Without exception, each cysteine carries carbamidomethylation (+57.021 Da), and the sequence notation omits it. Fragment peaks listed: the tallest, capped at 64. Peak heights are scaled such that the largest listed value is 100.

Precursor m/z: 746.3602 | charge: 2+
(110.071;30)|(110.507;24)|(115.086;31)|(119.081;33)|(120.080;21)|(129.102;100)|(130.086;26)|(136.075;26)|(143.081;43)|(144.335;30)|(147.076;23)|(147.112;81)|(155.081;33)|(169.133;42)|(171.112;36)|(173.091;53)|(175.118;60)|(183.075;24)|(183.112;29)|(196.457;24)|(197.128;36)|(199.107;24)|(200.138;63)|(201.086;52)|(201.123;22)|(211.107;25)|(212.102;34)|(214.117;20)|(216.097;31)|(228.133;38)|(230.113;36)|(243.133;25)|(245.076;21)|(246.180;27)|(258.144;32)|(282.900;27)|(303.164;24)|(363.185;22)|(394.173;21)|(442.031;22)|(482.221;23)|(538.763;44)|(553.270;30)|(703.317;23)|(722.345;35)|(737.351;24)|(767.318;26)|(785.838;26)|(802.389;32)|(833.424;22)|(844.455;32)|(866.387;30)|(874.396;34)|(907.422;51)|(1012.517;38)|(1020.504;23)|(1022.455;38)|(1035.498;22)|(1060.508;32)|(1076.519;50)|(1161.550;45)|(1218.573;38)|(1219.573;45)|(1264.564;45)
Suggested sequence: QVDEINASLQSCK - 90%
Monoisotopic mass: 1490.7035 Da | Share of listed intensity explained: 24% | Bonds covered: 6 of 12 | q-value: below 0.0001 | Protein: RING-type domain-containing protein (LOC115589553, A0A671XL83) | Location: 286-298 | Species: Sparus aurata | Observed mass: 1490.706 Da
Marked peaks:
(110.071;30) = ?|(110.507;24) = ?|(115.086;31) = ?|(119.081;33) = ?|(120.080;21) = ?|(129.102;100) = y1-H2O|(130.086;26) = y1-NH3|(136.075;26) = ?|(143.081;43) = ?|(144.335;30) = ?|(147.076;23) = ?|(147.112;81) = y1|(155.081;33) = ?|(169.133;42) = ?|(171.112;36) = ?|(173.091;53) = ?|(175.118;60) = ?|(183.075;24) = ?|(183.112;29) = ?|(196.457;24) = ?|(197.128;36) = ?|(199.107;24) = ?|(200.138;63) = a2|(201.086;52) = ?|(201.123;22) = ?|(211.107;25) = b2-NH3|(212.102;34) = ?|(214.117;20) = ?|(216.097;31) = ?|(228.133;38) = b2|(230.113;36) = ?|(243.133;25) = ?|(245.076;21) = ?|(246.180;27) = ?|(258.144;32) = ?|(282.900;27) = ?|(303.164;24) = ?|(363.185;22) = ?|(394.173;21) = y3|(442.031;22) = ?|(482.221;23) = ?|(538.763;44) = ?|(553.270;30) = ?|(703.317;23) = ?|(722.345;35) = y6|(737.351;24) = precursor-H2O²⁺|(767.318;26) = ?|(785.838;26) = ?|(802.389;32) = ?|(833.424;22) = ?|(844.455;32) = ?|(866.387;30) = ?|(874.396;34) = ?|(907.422;51) = y8|(1012.517;38) = ?|(1020.504;23) = y9|(1022.455;38) = ?|(1035.498;22) = ?|(1060.508;32) = ?|(1076.519;50) = ?|(1161.550;45) = ?|(1218.573;38) = ?|(1219.573;45) = ?|(1264.564;45) = y11

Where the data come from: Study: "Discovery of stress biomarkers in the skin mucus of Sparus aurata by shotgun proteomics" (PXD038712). The biological source of the sample is Sparus aurata. Conditions of this sample: material: skin mucus; treatment: hypoxia. Digestion was done with trypsin. Instrument: Q Exactive.